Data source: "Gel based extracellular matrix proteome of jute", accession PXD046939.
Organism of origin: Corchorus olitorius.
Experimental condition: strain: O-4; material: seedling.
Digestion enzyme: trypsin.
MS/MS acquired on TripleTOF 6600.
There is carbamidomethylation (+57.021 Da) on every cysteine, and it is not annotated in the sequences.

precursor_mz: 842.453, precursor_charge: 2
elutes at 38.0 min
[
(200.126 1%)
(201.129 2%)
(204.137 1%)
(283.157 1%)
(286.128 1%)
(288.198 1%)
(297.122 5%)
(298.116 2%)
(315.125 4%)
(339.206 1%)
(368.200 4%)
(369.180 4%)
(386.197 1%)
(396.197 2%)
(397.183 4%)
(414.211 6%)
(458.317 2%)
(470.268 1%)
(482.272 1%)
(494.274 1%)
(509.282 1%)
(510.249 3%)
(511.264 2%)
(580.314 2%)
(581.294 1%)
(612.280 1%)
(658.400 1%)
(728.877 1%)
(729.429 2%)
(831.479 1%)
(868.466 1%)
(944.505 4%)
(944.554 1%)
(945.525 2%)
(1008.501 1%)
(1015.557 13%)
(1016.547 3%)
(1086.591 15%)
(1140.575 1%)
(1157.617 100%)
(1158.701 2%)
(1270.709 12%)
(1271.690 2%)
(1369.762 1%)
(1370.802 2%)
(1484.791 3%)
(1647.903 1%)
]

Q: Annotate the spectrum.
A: y2 288.198, b3-H2O 297.122, b3 315.125, a4 386.197, b4-H2O 396.197, b4-NH3 397.183, b4 414.211, y4 458.317, b5-H2O 509.282, b5-NH3 510.249, b6-H2O 580.314, b6-NH3 581.294, y6 658.400, y7 729.429, y9 944.505, b11-H2O 1008.501, y10 1015.557, y10 iso1 1016.547, y11 1086.591, y12-NH3 1140.575, y12 1157.617, y13 1270.709, y14 1369.762, y15 1484.791

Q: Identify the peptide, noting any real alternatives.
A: QADVIAAANTAAEVALR (confidence 99%)